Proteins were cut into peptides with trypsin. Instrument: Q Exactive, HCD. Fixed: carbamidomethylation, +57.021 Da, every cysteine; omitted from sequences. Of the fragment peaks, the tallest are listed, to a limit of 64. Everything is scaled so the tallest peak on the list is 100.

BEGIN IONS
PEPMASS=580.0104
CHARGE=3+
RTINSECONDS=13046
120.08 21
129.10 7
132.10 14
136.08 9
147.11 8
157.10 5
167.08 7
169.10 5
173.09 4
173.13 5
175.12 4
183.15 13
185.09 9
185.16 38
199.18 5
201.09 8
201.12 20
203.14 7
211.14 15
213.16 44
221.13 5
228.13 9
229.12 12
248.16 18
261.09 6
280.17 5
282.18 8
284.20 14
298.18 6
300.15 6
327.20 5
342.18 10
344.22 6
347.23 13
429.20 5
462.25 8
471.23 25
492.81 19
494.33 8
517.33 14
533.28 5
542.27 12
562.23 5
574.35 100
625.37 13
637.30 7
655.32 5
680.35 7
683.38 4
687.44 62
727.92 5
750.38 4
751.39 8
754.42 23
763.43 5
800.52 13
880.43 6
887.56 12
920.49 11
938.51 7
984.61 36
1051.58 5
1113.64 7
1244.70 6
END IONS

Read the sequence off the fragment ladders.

For the precursor at m/z 580.0104 in charge state 3+, the neutral mass is 1737.009 Da.

y series from the C-terminal end, starting value H2O + H+ (19.018):
y1 147.11: +128.09 = K
y2 248.16: +101.05 = T
y3 347.23: +99.07 = V
y5 517.33: +170.10 = a gap consistent with A + V, or G + L/I
y6 574.35: +57.02 = G
y7 687.44: +113.09 = L/I
y8 800.52: +113.08 = L/I
y9 887.56: +87.04 = S
y10 984.61: +97.05 = P
y11 1113.64: +129.03 = E
y12 1244.70: +131.06 = M
Remainder from the last y ion to MH+: 493.32 = a gap (residues unknown)

b-ion series, N-terminus onward, starting at 1.007 (a proton):
b2 213.16: +212.15 = a gap consistent with L/I + V
b3 284.20: +71.04 = A
b5 494.33: +210.13 = a gap consistent with L/I + P
b6 625.37: +131.04 = M
b7 754.42: +129.05 = E
b9 938.51: +184.09 = a gap consistent with P + S
b10 1051.58: +113.07 = L/I

Result: [212.15 Da]A[210.13 Da]MEPSLLG[170.10 Da]VTK, incomplete where a mass is shown. I and L are not distinguished.

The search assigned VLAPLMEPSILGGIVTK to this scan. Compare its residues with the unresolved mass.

VL accounts for the 212.15 gap (calc. 212.152).
PL accounts for the 210.13 gap (calc. 210.137).
GI accounts for the 170.10 gap (calc. 170.106).
Total: 1737.011 Da calculated, 1737.009 Da from the precursor.

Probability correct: 99%
Assignments:
mz,ion
129.10,y(1)-H2O
147.11,y(1)
157.10,int. PS-CO
167.08,int. PS-H2O
169.10,int. AP
173.13,int. SI-CO
183.15,int. PL-CO
185.09,int. PS
185.16,a(2)
201.12,int. SI
211.14,int. PL
213.16,b(2)
228.13,int. LGG
248.16,y(2)
261.09,int. ME
280.17,int. PSI-H2O
282.18,int. LAP
284.20,b(3)
298.18,int. PSI
327.20,int. GGIV
342.18,int. PLM
344.22,y(7)(2+)
347.23,y(3)
471.23,int. PLME
492.81,y(10)(2+)
494.33,b(5)
517.33,y(5)
574.35,y(6)
625.37,b(6)
687.44,y(7)
727.92,y(14)(2+)
754.42,b(7)
763.43,y(15)(2+)
800.52,y(8)
887.56,y(9)
920.49,b(9)-H2O
938.51,b(9)
984.61,y(10)
1051.58,b(10)
1113.64,y(11)
1244.70,y(12)